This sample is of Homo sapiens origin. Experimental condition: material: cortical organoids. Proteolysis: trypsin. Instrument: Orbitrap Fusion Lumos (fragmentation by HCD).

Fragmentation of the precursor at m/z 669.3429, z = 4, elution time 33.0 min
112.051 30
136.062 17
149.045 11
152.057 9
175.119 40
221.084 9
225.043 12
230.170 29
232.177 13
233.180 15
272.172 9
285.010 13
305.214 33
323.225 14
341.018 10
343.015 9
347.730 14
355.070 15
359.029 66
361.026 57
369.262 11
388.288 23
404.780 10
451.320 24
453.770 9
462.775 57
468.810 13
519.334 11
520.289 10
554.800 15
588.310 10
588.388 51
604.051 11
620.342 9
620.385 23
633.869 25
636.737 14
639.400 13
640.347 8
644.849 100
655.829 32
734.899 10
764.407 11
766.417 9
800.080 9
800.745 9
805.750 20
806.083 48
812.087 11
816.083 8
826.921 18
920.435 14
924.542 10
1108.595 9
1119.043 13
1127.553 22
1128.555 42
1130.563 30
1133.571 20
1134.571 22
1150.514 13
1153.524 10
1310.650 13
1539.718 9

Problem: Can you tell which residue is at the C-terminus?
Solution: Arginine [R].

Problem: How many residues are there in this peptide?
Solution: The peptide is 15 residues long.

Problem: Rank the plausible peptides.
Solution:
* [TMTpro]-K[TMTpro]AQTNDSDS[Phospho]DTESK[TMTpro]R: 99%

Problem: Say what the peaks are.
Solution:
y1	175.119
whole tag	305.214
y3++	347.730
b1++	369.262
b2++	404.780
y5-H2O++	453.770
y5++	462.775
b3++	468.810
b4++	519.334
y6++	520.289
y7-H3PO4++	554.800
b6++	633.869
parent-H3PO4++++	644.849
y9-H3PO4++	655.829
b8++	734.899
b10-H3PO4++	826.921
y14-H3PO4++	920.435
y5	924.542
y7-H3PO4	1108.595
y9-H3PO4	1310.650
y11-H3PO4	1539.718